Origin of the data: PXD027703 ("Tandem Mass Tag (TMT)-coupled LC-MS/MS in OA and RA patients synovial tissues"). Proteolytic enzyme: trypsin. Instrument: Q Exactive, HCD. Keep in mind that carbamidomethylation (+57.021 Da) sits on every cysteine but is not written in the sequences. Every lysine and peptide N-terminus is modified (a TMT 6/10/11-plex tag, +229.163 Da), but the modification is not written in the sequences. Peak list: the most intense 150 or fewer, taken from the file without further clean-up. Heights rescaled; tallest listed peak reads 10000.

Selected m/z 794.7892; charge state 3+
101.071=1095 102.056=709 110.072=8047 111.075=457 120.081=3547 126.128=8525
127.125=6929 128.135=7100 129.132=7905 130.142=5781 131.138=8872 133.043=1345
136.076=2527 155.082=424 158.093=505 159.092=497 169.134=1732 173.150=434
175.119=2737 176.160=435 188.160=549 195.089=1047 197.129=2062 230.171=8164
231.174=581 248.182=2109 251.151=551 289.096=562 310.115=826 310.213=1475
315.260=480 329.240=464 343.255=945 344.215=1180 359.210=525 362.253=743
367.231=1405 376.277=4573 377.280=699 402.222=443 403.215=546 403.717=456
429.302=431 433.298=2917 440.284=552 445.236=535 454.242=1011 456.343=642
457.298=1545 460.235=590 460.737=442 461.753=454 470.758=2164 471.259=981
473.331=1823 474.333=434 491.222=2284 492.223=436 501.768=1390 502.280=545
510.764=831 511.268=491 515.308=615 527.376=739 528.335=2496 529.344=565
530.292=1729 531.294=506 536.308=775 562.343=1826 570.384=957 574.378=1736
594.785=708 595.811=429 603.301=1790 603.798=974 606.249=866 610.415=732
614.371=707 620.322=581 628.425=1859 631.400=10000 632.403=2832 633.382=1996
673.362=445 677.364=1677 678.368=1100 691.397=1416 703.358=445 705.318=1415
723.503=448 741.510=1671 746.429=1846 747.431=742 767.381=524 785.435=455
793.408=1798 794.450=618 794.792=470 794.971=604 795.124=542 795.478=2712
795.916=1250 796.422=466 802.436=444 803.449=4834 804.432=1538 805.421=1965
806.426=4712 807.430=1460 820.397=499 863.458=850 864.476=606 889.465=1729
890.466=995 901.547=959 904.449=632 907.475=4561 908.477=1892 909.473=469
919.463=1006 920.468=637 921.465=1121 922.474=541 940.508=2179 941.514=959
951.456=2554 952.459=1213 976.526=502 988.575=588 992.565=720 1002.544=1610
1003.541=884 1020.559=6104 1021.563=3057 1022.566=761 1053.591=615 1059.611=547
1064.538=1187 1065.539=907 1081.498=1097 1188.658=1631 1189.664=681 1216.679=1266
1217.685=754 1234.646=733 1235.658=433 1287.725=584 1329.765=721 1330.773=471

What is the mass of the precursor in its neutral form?
A neutral mass of 2381.346 Da follows from (m/z − 1.00728) × 3.

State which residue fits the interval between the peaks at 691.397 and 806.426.
The residue mass of aspartate (D) is 115.027, which matches the gap of 115.029.

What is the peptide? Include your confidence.
NLAYDTLPVLIHGN[Deamidated]GPTK (99%)

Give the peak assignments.
376.277 y1, 574.378 y3, 631.400 y4, 746.429 y5, 803.449 y6, 940.508 y7, 470.758 y7^2+, 1053.591 y8, 633.382 y10^2+, 344.215 b1, 457.298 b2, 528.335 b3, 691.397 b4, 806.426 b5, 907.475 b6, 1020.559 b7, 1216.679 b9, 1329.765 b10, 614.371 y4-NH3, 785.435 y6-H2O, 461.753 y7-H2O^2+, 889.465 b6-H2O, 1002.544 b7-H2O, 429.302 a2, 992.565 a7, 794.792 precursor^3+, 155.082 internal GP, 169.134 internal PV-CO, 195.089 internal HG, 197.129 internal PV, 251.151 internal IH, 310.115 internal HGN[Deamidated], 310.213 internal LPV, 110.072 imm. H, 136.076 imm. Y, 230.171 whole tag, 126.128 tag reporter, 127.125 tag reporter, 128.135 tag reporter, 129.132 tag reporter, 130.142 tag reporter, 131.138 tag reporter, 111.075 imm. H iso1, 231.174 whole tag iso1, 377.280 y1 iso1, 471.259 y7^2+ iso1, 632.403 y4 iso1, 747.431 y5 iso1, 795.124 precursor^3+ iso1, 807.430 b5 iso1, 890.466 b6-H2O iso1, 908.477 b6 iso1, 909.473 b6 iso2, 941.514 y7 iso1, 1003.541 b7-H2O iso1, 1021.563 b7 iso1, 1022.566 b7 iso2, 1217.685 b9 iso1, 1330.773 b10 iso1

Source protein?
Procollagen-lysine,2-oxoglutarate 5-dioxygenase 1 (PLOD1, Q02809), residues 230 to 247.

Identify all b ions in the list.
b1, b2, b3, b4, b5, b6, b7, b9 and b10.